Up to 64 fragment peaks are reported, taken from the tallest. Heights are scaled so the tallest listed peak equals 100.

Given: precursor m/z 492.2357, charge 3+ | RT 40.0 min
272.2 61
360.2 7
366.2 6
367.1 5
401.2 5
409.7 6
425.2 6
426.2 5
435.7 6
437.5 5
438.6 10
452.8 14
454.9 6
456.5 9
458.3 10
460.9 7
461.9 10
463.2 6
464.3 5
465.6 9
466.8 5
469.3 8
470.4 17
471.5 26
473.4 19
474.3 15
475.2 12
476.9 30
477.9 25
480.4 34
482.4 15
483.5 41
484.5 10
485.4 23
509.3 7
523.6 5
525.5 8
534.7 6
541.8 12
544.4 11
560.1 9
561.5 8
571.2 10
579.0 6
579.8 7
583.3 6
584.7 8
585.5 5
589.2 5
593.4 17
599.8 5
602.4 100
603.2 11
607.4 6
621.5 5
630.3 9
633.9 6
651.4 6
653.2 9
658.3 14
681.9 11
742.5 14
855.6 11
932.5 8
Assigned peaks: 509.3 is y8^2, 653.2 is y11^2, 458.3 is b4, 272.2 is y2 or b2, 593.4 is b10-H2O^2 or y10-H2O^2, 602.4 is y10^2 or b10^2
Ranking:
  [Carbamidomethyl]-LTADFRDDPDPR: leaning, 75%
  LTAD[Carbamidomethyl]FRDDPDPR: doubtful, 5%
Positional isomers that this scan does not fully resolve.
Observed mass: 1473.685 Da

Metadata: Organism of origin: Mus musculus. Conditions of this sample: strain: C57BL/6J; material: soleus muscle; treatment: hypergravity. Protease: trypsin. These spectra were measured on LTQ Orbitrap Elite. The fragment scans are low resolution (about ±0.5 m/z).